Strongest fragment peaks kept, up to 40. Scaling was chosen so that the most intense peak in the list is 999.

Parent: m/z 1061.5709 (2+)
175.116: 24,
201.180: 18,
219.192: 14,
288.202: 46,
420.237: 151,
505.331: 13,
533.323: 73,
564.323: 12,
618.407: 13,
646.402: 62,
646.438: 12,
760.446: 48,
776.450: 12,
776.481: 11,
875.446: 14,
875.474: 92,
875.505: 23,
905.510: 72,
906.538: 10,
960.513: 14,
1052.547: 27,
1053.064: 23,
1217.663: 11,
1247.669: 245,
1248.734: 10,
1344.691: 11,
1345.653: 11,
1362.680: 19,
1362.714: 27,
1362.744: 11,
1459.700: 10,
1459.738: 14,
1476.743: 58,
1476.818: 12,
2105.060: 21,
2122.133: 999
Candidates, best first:
#1 [+304.2054]-DLINN[+0.9840]GGLDELVFELR (prob. 99%)
PTMs: an iTRAQ 8-plex tag on the N-terminus and deamidation on N5
Mass error: +0.6 ppm
Explained intensity: 91%
Bond coverage: 11 of 15
Measured neutral mass: 2121.127 Da
Order not shown by the fragments: G6-D9, F13-E14
Fragment assignments:
- 2122.13: p
- 1247.67: y11
- 420.24: b1
- 875.47: b5
- 533.32: b2
- 905.51: y7
- 646.40: b3
- 1476.74: y13
- 760.45: b4
- 288.20: y2
- 1052.55: p-H2O(2+)
- 175.12: y1
- 1053.06: p-NH3(2+)
- 1362.68: y12
- 1459.74: b11
- 618.41: a3
- 505.33: a2
- 564.32: y4
- 776.48: y6
- 1345.65: y12-NH3
- 1344.69: y12-H2O
- 1459.70: y13-NH3

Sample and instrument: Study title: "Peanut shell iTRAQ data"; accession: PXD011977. Organism: Arachis hypogaea. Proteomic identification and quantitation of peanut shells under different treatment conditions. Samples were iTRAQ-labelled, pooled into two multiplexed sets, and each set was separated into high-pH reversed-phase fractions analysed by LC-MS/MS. Sample details: run type: fraction series; material: shell; extract: high-pH reversed-phase peptide fraction; itraq channels: mixed treatment conditions. Proteins were proteolysed with trypsin. Data were collected on TripleTOF 5600.